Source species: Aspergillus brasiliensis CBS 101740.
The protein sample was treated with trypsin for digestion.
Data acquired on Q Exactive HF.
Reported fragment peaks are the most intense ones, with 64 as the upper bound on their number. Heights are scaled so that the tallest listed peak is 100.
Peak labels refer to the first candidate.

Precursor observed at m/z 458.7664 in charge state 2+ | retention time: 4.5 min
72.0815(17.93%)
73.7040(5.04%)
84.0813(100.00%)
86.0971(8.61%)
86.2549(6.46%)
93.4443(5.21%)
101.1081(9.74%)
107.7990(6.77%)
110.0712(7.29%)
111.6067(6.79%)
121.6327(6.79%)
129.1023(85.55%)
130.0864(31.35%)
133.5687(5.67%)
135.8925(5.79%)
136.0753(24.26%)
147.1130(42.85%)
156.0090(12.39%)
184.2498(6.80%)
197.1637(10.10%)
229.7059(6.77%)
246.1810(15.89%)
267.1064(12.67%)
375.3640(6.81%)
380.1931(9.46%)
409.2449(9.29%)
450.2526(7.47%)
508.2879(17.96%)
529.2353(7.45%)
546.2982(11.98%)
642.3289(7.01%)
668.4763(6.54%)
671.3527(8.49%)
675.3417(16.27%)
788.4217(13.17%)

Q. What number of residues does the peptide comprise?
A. The peptide has 7 residues.

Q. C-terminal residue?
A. Lysine (K).

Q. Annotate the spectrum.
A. 147.1130 (y1), 246.1810 (y2), 409.2449 (y3), 546.2982 (y4), 675.3417 (y5), 788.4217 (y6), 508.2879 (b4), 671.3527 (b5), 129.1023 (y1-H2O), 130.0864 (y1-NH3), 101.1081 (a1), 450.2526 (p-NH3 2+), 267.1064 (internal EH), 380.1931 (internal LEH), 72.0815 (V immonium), 84.0813 (K-NH3 immonium), 86.0971 (L/I immonium), 110.0712 (H immonium), 136.0753 (Y immonium)

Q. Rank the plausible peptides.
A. KLEHYVK, probability 99%

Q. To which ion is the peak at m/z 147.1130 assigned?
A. m/z 147.1130 is identified as y1, representing the last residue (K), charge 1+.

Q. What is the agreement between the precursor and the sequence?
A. Calculated m/z: 458.7662; error: +0.5 ppm.

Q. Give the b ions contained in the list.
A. b4 and b5.